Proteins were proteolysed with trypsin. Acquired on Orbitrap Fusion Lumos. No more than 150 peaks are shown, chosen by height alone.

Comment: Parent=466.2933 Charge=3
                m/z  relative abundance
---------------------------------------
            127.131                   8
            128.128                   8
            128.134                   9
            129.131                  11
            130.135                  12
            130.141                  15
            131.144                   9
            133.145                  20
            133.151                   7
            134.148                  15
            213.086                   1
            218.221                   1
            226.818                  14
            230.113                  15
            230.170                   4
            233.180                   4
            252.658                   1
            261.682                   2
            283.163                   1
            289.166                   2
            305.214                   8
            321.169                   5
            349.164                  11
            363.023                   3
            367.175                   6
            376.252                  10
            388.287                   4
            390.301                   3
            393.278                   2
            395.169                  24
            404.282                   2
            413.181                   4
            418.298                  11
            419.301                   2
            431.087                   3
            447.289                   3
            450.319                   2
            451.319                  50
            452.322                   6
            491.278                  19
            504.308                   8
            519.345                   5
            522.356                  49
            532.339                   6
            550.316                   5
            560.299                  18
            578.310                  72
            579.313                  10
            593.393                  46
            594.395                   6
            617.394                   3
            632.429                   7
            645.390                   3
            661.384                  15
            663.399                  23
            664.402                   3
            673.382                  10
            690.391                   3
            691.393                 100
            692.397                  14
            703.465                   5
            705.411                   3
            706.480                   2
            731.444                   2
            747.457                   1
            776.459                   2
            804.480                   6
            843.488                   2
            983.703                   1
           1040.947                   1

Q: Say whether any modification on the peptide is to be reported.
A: Affirmative: a TMTpro tag on the N-terminus and a TMTpro tag on K8.

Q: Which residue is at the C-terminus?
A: Lysine (K)

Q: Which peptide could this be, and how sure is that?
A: [TMTpro]-ADSLIAAK[TMTpro]
Estimated probability: 0.99

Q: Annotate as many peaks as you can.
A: 691.393 b4, 578.310 b3, 451.319 y1, 522.356 y2, 593.393 y3, 663.399 a4, 133.145 tag reporter, 491.278 b2, 560.299 b3-H2O, 134.148 tag reporter, 130.141 tag reporter, 692.397 b4 M+1, 130.135 tag reporter, 129.131 tag reporter, 376.252 b1, 579.313 b3 M+1, 673.382 b4-H2O, 131.144 tag reporter, 128.134 tag reporter, 128.128 tag reporter, 305.214 intact tag, 127.131 tag reporter, 133.151 tag reporter, 804.480 b5, 452.322 y1 M+1, 594.395 y3 M+1, 550.316 a3, 664.402 a4 M+1, 706.480 y4, 261.682 y2^2+

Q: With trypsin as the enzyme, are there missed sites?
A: No site was missed.

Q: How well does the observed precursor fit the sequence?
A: The calculated m/z equals 466.2934; accordingly, the error equals -0.1 ppm.

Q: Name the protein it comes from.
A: Carbamoyl phosphate synthase small chain (carA, Q6MPJ7), residues 138 to 145.

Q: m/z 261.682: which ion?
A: m/z 261.682: y2^2+, the last 2 residues (AK), charge 2+.